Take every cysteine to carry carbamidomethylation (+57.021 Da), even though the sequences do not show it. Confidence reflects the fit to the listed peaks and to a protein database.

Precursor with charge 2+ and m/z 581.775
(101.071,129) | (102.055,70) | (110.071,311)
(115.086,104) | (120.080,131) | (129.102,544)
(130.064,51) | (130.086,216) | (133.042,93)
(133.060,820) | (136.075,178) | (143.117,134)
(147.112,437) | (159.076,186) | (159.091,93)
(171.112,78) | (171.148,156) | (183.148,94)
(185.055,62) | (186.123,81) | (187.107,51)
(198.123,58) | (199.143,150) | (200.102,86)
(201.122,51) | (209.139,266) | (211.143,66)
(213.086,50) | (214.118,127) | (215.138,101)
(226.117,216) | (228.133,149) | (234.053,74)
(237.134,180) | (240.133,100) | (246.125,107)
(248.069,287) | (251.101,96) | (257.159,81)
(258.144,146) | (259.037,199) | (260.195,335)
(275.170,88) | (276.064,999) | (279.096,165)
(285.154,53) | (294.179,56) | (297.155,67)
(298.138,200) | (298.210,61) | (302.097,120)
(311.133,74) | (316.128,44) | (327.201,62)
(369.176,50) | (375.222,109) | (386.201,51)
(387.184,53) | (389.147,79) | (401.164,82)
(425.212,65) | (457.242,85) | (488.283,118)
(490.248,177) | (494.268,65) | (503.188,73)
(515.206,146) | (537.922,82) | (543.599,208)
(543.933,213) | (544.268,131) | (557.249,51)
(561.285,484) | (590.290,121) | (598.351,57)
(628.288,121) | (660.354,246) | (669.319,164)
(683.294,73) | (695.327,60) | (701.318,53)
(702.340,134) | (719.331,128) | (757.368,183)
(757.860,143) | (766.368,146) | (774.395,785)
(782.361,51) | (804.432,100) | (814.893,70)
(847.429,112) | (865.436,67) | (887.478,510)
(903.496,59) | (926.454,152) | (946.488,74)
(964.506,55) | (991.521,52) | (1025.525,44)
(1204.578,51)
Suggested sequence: DCINVADN(deam)IK, almost certain
Theoretical neutral mass: 1161.5336 Da
Precursor neutral mass: 1161.535 Da
Fragment matches:
129.10 → y1-H2O
130.09 → y1-NH3
133.04 → imm. C(cam)
147.11 → y1
248.07 → a2
260.20 → y2
276.06 → b2
285.15 → internal NVA
302.10 → internal ADN(deam)
327.20 → internal INV
375.22 → y3
389.15 → b3
401.16 → internal VADN(deam)
490.25 → y4
503.19 → b4
561.29 → y5
660.35 → y6
757.37 → y7-NH3
774.40 → y7
887.48 → y8

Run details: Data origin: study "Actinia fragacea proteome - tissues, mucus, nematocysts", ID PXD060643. Organism(s): Actinia fragacea. Sample conditions: extract: SDT buffer protein extract, trypsin digest. The proteins underwent trypsin digestion. Instrument: Q Exactive HF.